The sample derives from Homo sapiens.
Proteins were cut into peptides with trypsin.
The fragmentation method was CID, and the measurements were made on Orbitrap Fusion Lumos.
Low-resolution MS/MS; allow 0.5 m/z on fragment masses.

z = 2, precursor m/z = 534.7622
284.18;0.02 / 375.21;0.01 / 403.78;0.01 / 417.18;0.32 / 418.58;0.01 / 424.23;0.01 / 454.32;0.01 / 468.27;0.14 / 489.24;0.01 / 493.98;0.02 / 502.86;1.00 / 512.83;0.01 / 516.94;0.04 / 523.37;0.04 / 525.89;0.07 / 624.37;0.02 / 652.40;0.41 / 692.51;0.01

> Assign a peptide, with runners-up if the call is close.
1) (tmt)-GHVEPGED | secure

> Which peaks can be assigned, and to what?
- b4, 652.40
- y4, 417.18
- b7^2, 468.27
- precursor-18^2, 525.89
- b3, 523.37